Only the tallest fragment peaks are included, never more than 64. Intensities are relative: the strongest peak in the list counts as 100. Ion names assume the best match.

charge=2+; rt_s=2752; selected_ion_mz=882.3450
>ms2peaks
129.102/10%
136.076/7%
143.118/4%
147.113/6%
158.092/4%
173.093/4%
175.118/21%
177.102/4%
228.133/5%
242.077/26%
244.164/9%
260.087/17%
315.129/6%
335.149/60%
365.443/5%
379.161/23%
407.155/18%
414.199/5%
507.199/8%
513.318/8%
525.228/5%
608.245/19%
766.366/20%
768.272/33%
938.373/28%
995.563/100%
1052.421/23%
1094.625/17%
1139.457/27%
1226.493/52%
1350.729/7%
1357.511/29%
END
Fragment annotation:
- y1, 175.118
- y2, 335.149
- y4, 507.199
- y5, 608.245
- y6, 768.272
- y8, 938.373
- y9, 1052.421
- y10, 1139.457
- y11, 1226.493
- y12, 1357.511
- b3, 260.087
- b4, 407.155
- y1-NH3, 158.092
- b3-H2O, 242.077
- a4, 379.161
Assignment: DSGFMSSNGLC(cam)TGDC(cam)R 0.99
Theoretical neutral mass: 1762.6709 Da; Intensity explained: 64%; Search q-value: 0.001; Organism: Phaeocystis antarctica; Order not shown by the fragments: D1-G3, G9-L10, G13-D14

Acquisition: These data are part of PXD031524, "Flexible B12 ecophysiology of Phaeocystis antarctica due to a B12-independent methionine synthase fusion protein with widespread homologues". Organism: Phaeocystis antarctica. The study examines how the Antarctic haptophyte Phaeocystis antarctica responds to a matrix of iron and vitamin B12 conditions, testing whether it requires B12. Cultures were analysed by label-free shotgun proteomics with proteogenomics, which detected a B12-independent methionine synthase fusion protein (MetE-fusion). Cleavage enzyme: trypsin. The peptides were measured on Q Exactive.